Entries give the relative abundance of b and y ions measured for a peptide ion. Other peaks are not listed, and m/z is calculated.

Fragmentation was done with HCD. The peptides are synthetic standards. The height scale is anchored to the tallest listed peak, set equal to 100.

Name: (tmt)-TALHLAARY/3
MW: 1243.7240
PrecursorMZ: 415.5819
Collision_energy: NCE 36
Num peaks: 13
182.081 6 y1
326.703 9 b4++
331.218 21 b1
338.182 2 y2
365.703 3 y6++
383.245 2 b5++
402.255 83 b2
409.219 7 y3
480.257 49 y4
515.339 100 b3
593.341 52 y5
652.398 5 b4
730.399 7 y6

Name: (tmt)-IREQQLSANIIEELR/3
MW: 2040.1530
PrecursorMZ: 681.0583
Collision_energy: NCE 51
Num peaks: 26
175.119 100 y1
250.181 16 b2++
288.203 74 y2
314.703 11 b3++
343.254 35 b1
378.732 14 b4++
417.246 18 y3
442.761 31 b5++
499.303 15 b6++
542.819 35 b7++
546.288 13 y4
578.338 15 b8++
628.398 29 b3
635.359 32 b9++
659.372 12 y5
756.457 14 b4
772.456 4 y6
884.515 8 b5
886.499 4 y7
957.536 3 y8
997.599 2 b6
1044.568 5 y9
1084.631 4 b7
1155.668 2 b8
1157.652 2 y10
1269.711 7 b9

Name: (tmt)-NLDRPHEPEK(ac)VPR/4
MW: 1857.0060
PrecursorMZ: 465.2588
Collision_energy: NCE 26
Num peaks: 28
136.589 4 y2++
175.119 8 y1
186.124 2 y3++
271.176 6 y4++
272.172 65 y2
321.517 6 b6+++
335.698 1 y5++
344.213 2 b1
364.531 28 b7+++
364.716 4 b4++
371.240 34 y3
384.224 100 y6++
396.882 13 b8+++
413.243 2 b5++
429.570 2 y10+++
439.896 15 b9+++
448.745 2 y7++
457.297 1 b2
481.772 73 b6++
496.598 11 b10+++
541.346 38 y4
546.293 91 b7++
572.324 8 b3
594.820 1 b8++
659.341 14 b9++
670.388 10 y5
744.394 6 b10++
767.441 19 y6

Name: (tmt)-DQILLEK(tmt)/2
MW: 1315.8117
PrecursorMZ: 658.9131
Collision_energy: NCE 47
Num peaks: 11
345.197 100 b1
376.276 32 y1
473.256 95 b2
505.318 15 y2
586.340 37 b3
618.402 10 y3
699.424 19 b4
731.486 7 y4
812.508 5 b5
844.570 1 y5
941.551 2 b6